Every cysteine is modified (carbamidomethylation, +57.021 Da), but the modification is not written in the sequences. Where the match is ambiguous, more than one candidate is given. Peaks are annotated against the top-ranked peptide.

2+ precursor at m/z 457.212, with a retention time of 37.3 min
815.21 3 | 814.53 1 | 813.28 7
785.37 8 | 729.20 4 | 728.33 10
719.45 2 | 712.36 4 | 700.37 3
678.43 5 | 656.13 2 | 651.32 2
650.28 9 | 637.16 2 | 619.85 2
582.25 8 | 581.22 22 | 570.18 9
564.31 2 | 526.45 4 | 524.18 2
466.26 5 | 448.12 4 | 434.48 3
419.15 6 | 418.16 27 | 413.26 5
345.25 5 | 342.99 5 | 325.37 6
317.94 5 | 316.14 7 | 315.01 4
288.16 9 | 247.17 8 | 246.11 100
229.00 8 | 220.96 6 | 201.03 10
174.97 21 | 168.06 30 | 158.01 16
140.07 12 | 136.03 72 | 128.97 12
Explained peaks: 174.97 is y1+ +R | 246.11 is y2+ +A | 418.16 is y4+ +GD | 581.22 is y5+ +Y | 728.33 is y6+ +F | 785.37 is y7+ +G | 229.00 is y2-NH3+ | 168.06 is b2-H2O+ | 316.14 is b3-NH3+ | 650.28 is b6-H2O+ | 158.01 is a2+ or y1-NH3+ | 448.12 is p-H2O++ | 136.03 is imm Y | 419.15 is y4+ 13C | 582.25 is y5+ 13C | 729.20 is y6+ 13C
Putative peptide: QGFYGDAR
Chance of being right: 99%
Mods: none
Molecular formula: C40H56N12O13
Share of listed intensity explained: 71%
Species: Danio rerio

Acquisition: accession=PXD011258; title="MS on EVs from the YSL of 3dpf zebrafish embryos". The sample was sourced from Danio rerio. Embryos dissociated with collagenase I; exosomes isolated from supernatant by ultracentrifugation; GFP-trap enrichment; nanoLC C18 100 min gradient on Orbitrap Fusion, HCD with ion trap MS2. Proteins were subjected to digestion with trypsin. Fragmentation was carried out by HCD, with LTQ Orbitrap as the instrument. Fragments were measured at unit resolution, so match them within 0.5 m/z.